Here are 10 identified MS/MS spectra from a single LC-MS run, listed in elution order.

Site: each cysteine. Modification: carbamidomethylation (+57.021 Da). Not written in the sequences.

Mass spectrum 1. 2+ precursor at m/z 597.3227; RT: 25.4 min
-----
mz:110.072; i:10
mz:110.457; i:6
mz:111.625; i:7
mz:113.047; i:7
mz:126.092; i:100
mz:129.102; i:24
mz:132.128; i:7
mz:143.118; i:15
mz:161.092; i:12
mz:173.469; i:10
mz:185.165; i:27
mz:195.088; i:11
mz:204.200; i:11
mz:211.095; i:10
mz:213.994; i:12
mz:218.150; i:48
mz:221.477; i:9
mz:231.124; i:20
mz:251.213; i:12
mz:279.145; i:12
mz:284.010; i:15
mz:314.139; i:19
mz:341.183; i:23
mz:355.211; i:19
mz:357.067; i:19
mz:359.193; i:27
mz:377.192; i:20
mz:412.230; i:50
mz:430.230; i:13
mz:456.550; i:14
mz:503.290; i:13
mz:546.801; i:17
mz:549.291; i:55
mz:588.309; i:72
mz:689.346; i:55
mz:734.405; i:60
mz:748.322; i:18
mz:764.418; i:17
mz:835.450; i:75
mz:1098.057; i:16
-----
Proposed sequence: [Acetyl]-TSKTGKHGHAK
Confidence: probable
Competing matches: TSK[Acetyl]TGKHGHAK (outside chance)
The doubt is over which residue is modified.
Elemental formula: C50H84N18O16
Precursor error: -0.4 ppm
Explained intensity: 41%
Bond coverage: 6 of 10
Precursor neutral mass: 1192.631 Da
Stretches of unproven order: T1-K3, G5-K6, A10-K11
What each peak is, taking the likeliest candidate: immonium H 110.072, y1-H2O 129.102, internal HG 195.088, y2 218.150, b3-H2O 341.183, y3 355.211, b3 359.193, y4 412.230, y5 549.291, y7 734.405, y8 835.450

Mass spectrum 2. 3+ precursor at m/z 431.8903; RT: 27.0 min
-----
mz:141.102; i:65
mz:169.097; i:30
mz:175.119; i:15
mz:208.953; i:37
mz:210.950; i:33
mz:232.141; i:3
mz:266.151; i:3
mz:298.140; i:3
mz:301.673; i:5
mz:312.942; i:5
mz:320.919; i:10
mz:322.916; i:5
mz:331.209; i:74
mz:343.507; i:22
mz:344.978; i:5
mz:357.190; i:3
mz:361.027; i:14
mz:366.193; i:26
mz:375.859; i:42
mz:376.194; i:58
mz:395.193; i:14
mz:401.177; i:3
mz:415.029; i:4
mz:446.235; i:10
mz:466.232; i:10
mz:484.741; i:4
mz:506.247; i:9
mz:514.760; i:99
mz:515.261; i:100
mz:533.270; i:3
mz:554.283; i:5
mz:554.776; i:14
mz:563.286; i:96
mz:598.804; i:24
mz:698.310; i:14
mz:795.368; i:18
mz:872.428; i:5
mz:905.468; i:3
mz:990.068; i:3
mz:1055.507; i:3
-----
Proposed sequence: PAPPAEERDVGR
Confidence: secure
Elemental formula: C54H88N18O19
Precursor error: +1.4 ppm
Explained intensity: 83%
Bond coverage: 10 of 11
Precursor neutral mass: 1292.649 Da
Stretches of unproven order: A5-E6
What each peak is: a2 141.102, b2 169.097, y1 175.119, y2 232.141, b3 266.151, internal PAE 298.140, y5++ 301.673, y3 331.209, y9+++ 343.507, y6-H2O++ 357.190, y6++ 366.193, y10+++ 375.859, y10+++ isotope 376.194, internal PPAE 395.193, internal ERD 401.177, y4 446.235, y8++ 466.232, y9-NH3++ 506.247, y9++ 514.760, y9++ isotope 515.261, y10-H2O++ 554.283, y10-NH3++ 554.776, b6 563.286, y11++ 598.804, internal PAEERD 698.310

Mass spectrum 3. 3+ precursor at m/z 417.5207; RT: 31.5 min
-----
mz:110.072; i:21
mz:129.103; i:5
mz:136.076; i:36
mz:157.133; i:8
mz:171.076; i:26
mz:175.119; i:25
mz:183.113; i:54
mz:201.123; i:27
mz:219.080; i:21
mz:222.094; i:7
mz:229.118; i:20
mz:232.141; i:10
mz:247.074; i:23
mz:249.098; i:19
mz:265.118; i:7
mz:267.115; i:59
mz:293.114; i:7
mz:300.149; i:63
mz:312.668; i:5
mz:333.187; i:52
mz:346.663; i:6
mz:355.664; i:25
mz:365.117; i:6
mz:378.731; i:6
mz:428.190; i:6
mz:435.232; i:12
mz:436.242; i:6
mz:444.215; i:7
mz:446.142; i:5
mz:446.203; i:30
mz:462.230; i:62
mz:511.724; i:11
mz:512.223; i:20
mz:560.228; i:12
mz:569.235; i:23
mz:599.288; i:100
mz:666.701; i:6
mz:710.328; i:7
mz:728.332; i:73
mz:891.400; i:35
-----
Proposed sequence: LDMYEHETGR
Confidence: secure
Elemental formula: C52H79N15O19S
Precursor error: +0.4 ppm
Explained intensity: 73%
Bond coverage: 9 of 9
Precursor neutral mass: 1249.540 Da
Stretches of unproven order: none
What each peak is: immonium H 110.072, immonium Y 136.076, y1 175.119, a2 201.123, internal DM-CO 219.080, b2 229.118, y2 232.141, internal DM 247.074, internal YE-CO 265.118, internal YE 293.114, y5++ 300.149, y3 333.187, y6-H2O++ 355.664, y7++ 446.203, y4 462.230, y8++ 511.724, y9-H2O++ 560.228, y9++ 569.235, y5 599.288, y6-H2O 710.328, y6 728.332, y7 891.400

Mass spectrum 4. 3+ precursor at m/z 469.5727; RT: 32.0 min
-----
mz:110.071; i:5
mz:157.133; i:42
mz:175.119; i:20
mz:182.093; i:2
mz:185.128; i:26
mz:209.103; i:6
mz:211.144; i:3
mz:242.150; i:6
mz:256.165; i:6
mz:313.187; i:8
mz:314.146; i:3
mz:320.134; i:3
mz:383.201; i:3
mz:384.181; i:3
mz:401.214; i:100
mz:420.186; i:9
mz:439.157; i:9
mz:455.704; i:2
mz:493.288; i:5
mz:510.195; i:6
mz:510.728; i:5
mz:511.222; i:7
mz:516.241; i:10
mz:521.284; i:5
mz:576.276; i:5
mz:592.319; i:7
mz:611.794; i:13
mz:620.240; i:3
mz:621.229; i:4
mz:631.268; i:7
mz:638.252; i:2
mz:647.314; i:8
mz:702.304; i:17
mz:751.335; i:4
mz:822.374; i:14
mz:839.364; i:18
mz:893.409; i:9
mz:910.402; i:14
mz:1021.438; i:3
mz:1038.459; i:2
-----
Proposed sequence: LAALQAHADDPER
Confidence: secure
Elemental formula: C59H95N19O21
Precursor error: +0.9 ppm
Explained intensity: 83%
Bond coverage: 11 of 12
Precursor neutral mass: 1405.696 Da
Stretches of unproven order: P11-E12
What each peak is: immonium H 110.071, a2 157.133, y1 175.119, b2 185.128, internal AH 209.103, internal LQ 242.150, b3 256.165, internal ALQ 313.187, y3-H2O 383.201, y3 401.214, y7++ 420.186, internal HADD 439.157, y8++ 455.704, y9-H2O++ 510.728, y9-NH3++ 511.222, y4 516.241, y10++ 576.276, y11++ 611.794, y5 631.268, y12++ 647.314, y6 702.304, y7 839.364, y8 910.402, y9-NH3 1021.438, y9 1038.459

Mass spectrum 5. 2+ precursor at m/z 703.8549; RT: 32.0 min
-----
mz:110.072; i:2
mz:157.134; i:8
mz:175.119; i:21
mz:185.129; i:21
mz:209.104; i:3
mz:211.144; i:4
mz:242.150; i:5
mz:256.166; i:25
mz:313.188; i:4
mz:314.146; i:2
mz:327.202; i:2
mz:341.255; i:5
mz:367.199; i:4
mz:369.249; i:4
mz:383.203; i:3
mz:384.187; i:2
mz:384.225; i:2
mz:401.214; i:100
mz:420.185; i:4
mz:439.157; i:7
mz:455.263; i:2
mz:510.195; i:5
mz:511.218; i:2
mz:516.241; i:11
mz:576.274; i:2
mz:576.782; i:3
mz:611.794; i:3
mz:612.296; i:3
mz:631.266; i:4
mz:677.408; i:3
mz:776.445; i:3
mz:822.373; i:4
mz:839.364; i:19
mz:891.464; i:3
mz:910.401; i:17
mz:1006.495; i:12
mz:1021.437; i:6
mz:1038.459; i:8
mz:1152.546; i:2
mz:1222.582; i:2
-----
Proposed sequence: LAALQAHADDPER
Confidence: secure
Elemental formula: C59H95N19O21
Precursor error: +0.2 ppm
Explained intensity: 91%
Bond coverage: 9 of 12
Precursor neutral mass: 1405.695 Da
Stretches of unproven order: L1-A2, H7-A8, P11-E12
What each peak is: immonium H 110.072, a2 157.134, y1 175.119, b2 185.129, internal AH 209.104, internal LQ 242.150, b3 256.166, internal ALQ 313.188, a4 341.255, b4 369.249, y3-H2O 383.203, y3-NH3 384.187, internal AALQ 384.225, y3 401.214, y7++ 420.185, internal HADD 439.157, y9-NH3++ 511.218, y4 516.241, y10++ 576.274, y11++ 611.794, y11++ isotope 612.296, y5 631.266, b8 776.445, y7 839.364, b9 891.464, y8 910.401, b10 1006.495, y9-NH3 1021.437, y9 1038.459, y11 1222.582

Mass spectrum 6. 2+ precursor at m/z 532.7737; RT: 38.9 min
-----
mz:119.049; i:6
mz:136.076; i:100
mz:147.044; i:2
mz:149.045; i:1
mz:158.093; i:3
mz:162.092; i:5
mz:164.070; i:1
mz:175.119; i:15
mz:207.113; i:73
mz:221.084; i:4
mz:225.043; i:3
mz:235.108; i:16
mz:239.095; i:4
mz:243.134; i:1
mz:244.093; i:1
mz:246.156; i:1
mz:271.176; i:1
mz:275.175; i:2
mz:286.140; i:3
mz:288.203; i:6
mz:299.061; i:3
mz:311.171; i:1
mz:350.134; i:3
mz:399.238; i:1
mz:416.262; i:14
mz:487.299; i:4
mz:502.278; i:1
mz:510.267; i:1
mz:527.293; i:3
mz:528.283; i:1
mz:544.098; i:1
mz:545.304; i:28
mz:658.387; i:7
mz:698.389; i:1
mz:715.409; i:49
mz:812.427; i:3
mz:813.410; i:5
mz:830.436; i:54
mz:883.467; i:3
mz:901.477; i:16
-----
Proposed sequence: YADGLEQLR
Confidence: secure
Elemental formula: C46H73N13O16
Precursor error: +2.8 ppm
Explained intensity: 91%
Bond coverage: 8 of 8
Precursor neutral mass: 1063.533 Da
Stretches of unproven order: none
What each peak is: immonium Y 136.076, y1-NH3 158.093, y1 175.119, a2 207.113, b2 235.108, internal LE 243.134, internal ADG 244.093, y2-NH3 271.176, internal DGL 286.140, y2 288.203, b3 350.134, y3-NH3 399.238, y3 416.262, y4-H2O 527.293, y4-NH3 528.283, y4 545.304, y5 658.387, y6-NH3 698.389, y6 715.409, y7-H2O 812.427, y7-NH3 813.410, y7 830.436, y8-H2O 883.467, y8 901.477

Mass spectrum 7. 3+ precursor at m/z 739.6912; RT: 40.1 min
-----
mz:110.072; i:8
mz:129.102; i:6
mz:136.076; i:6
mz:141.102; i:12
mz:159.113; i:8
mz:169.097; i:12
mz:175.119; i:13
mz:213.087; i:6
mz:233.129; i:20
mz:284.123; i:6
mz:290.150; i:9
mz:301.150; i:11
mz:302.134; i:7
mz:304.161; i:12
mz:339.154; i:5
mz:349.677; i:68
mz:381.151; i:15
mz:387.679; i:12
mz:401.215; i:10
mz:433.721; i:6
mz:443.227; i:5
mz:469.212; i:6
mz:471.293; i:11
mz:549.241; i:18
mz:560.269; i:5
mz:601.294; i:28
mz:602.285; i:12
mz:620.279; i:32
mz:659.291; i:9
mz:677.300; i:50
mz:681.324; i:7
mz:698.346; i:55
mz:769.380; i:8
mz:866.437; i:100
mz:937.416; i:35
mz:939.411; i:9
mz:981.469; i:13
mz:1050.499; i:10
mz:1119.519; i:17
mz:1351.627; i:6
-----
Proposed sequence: HGGEPAAGPYLSVDPAPPAEER
Confidence: secure
Elemental formula: C97H145N27O33
Precursor error: +0.9 ppm
Explained intensity: 87%
Bond coverage: 14 of 21
Precursor neutral mass: 2216.052 Da
Stretches of unproven order: H1-E4, P5-A6, S12-V13, P18-E20
What each peak is: immonium H 110.072, immonium Y 136.076, internal PA-CO 141.102, internal PA 169.097, y1 175.119, internal DP 213.087, internal GEP 284.123, y5++ 301.150, internal SVD 302.134, y2 304.161, b8++ 339.154, y6++ 349.677, b4 381.151, b9++ 387.679, y8++ 433.721, b10++ 469.212, b6 549.241, b12-H2O++ 560.269, y5 601.294, b7 620.279, b8-H2O 659.291, b8 677.300, y6-NH3 681.324, y6 698.346, y7 769.380, y8 866.437, b10 937.416, y9 981.469, b11 1050.499, b12-H2O 1119.519, b14 1351.627

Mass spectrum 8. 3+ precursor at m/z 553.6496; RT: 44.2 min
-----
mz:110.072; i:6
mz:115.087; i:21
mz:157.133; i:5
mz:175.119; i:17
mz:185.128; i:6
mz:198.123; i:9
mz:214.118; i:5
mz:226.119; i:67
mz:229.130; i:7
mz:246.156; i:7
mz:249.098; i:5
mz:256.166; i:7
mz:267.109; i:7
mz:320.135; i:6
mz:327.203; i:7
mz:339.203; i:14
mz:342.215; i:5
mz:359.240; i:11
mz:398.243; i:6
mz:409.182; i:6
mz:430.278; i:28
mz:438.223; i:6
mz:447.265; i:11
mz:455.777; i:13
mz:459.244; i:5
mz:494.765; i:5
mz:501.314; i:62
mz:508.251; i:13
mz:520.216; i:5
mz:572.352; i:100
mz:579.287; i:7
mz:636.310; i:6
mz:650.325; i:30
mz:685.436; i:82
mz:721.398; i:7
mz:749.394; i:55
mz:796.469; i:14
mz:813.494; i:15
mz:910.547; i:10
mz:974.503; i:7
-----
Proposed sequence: LQHEAAVPQLAAALAR
Confidence: secure
Elemental formula: C73H123N23O21
Precursor error: +0.4 ppm
Explained intensity: 91%
Bond coverage: 12 of 15
Precursor neutral mass: 1657.927 Da
Stretches of unproven order: L1-E4
What each peak is: immonium H 110.072, internal LA-CO 157.133, y1 175.119, internal LA 185.128, internal PQ-CO 198.123, internal AAA 214.118, internal PQ 226.119, y2-NH3 229.130, y2 246.156, internal HE-H2O 249.098, internal LAA 256.166, internal HE 267.109, internal LAAA 327.203, internal PQL 339.203, y3-NH3 342.215, y3 359.240, internal HEAA 409.182, y4 430.278, y9-NH3++ 447.265, y9++ 455.777, y5 501.314, b4 508.251, y6 572.352, b5 579.287, b6 650.325, y7 685.436, a7 721.398, b7 749.394, y8-NH3 796.469, y8 813.494, y9 910.547, b9 974.503

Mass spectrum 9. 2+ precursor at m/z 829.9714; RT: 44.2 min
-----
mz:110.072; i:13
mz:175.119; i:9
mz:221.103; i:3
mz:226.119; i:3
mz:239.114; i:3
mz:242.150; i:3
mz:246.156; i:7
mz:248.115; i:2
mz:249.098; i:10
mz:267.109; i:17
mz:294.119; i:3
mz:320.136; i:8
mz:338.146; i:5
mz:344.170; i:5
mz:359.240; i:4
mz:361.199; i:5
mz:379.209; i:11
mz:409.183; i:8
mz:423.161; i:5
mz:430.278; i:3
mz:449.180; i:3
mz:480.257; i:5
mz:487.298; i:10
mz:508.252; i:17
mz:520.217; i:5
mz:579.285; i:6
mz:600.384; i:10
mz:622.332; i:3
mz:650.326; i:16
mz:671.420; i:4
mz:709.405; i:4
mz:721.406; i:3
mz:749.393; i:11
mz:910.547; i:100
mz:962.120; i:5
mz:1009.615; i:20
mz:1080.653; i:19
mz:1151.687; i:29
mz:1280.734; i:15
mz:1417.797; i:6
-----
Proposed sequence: LQHEAAVPQLAAALAR
Confidence: secure
Elemental formula: C73H123N23O21
Precursor error: +1.1 ppm
Explained intensity: 86%
Bond coverage: 10 of 15
Precursor neutral mass: 1657.928 Da
Stretches of unproven order: L1-Q2, P8-A12
What each peak is: immonium H 110.072, y1 175.119, internal PQ 226.119, internal HE-CO 239.114, b2 242.150, y2 246.156, internal HE-H2O 249.098, internal HE 267.109, internal HEA-H2O 320.136, internal HEA 338.146, y3 359.240, b3-H2O 361.199, b3 379.209, internal HEAA 409.183, y4 430.278, a4 480.257, b4 508.252, b5 579.285, a6 622.332, b6 650.326, y14++ 709.405, b7 749.393, y9 910.547, y10 1009.615, y11 1080.653, y12 1151.687, y13 1280.734, y14 1417.797

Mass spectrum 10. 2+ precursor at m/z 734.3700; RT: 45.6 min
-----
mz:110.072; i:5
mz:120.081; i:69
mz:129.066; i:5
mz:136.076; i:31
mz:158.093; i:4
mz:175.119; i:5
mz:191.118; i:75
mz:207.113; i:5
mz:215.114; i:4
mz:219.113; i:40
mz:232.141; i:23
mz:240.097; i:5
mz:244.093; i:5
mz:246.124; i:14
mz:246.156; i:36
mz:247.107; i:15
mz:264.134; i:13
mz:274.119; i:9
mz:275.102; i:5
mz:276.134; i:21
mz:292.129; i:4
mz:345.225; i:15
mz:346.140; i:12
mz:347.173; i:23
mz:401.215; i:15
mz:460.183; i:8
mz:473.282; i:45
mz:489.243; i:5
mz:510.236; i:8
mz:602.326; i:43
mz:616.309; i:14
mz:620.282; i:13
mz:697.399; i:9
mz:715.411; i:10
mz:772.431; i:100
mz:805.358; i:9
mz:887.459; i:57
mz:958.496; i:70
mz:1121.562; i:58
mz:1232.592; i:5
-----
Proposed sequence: AFQYADGLEQLRG
Confidence: probable
Elemental formula: C65H98N18O21
Precursor error: +6.8 ppm
Explained intensity: 82%
Bond coverage: 10 of 12
Precursor neutral mass: 1466.725 Da
Stretches of unproven order: A1-F2, R12-G13
What each peak is: immonium F 120.081, immonium Y 136.076, a2 191.118, y2-NH3 215.114, b2 219.113, y2 232.141, internal ADG 244.093, internal QY-CO 264.134, internal FQ 276.134, internal QY 292.129, y3 345.225, b3 347.173, y4 473.282, b4 510.236, y5 602.326, y11-H2O++ 616.309, y6-H2O 697.399, y6 715.411, y7 772.431, y8 887.459, y9 958.496, y10 1121.562, y11-NH3 1232.592

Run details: The sample was taken from Homo sapiens. Fragmentation technique: HCD.